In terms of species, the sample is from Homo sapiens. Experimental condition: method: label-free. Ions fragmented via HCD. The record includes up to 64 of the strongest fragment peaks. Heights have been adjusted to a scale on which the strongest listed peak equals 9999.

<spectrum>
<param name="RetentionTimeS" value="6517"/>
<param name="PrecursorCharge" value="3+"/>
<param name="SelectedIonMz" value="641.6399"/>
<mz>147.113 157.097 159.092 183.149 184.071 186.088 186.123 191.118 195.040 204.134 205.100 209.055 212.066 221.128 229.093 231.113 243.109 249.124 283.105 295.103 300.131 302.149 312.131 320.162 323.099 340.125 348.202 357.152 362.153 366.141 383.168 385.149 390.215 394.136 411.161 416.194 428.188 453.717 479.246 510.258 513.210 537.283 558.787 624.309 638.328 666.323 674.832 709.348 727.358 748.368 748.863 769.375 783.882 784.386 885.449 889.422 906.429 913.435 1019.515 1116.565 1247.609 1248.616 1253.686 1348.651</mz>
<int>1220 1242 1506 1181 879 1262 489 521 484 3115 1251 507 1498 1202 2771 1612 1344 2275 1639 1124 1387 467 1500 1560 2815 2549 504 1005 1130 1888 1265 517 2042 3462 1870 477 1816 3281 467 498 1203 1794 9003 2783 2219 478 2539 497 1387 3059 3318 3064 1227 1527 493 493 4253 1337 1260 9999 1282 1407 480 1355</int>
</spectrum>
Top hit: GANNAFTMPLHMTFWGK (prob. 99%)
PTMs: none | Chemical formula: C88H127N23O22S2 | Error: +0.6 ppm | Share of listed intensity explained: 76% | Cleavages seen: 14 of 16 | From protein: Helicase-like transcription factor (HLTF, Q14527) | Location: 137-153 | Taxon: Homo sapiens | Neutral mass: 1921.898 Da
Fragment assignments: 147.113 [y1], 159.092 [imm(W)], 186.088 [internal AN], 186.123 [y2-H2O], 204.134 [y2], 221.128 [internal FT-CO], 229.093 [internal NN], 231.113 [internal FT-H2O], 243.109 [b3], 249.124 [internal FT], 300.131 [internal ANN], 302.149 [internal AFT-H2O], 320.162 [internal AFT], 340.125 [b4-NH3], 348.202 [internal PLH], 357.152 [b4], 390.215 [y3], 411.161 [b5-NH3], 428.188 [b5], 453.717 [y7++], 479.246 [internal MPLH], 510.258 [y8++], 537.283 [y4], 558.787 [y9++], 624.309 [y10++], 638.328 [y5], 666.323 [y11-NH3++], 674.832 [y11++], 727.358 [internal PLHMTF], 748.368 [y12++], 748.863 [y12++ iso1], 769.375 [y6], 783.882 [y13++], 784.386 [y13++ iso1], 889.422 [y15-NH3++], 906.429 [y7], 1019.515 [y8], 1116.565 [y9], 1247.609 [y10], 1248.616 [y10 iso1], 1348.651 [y11]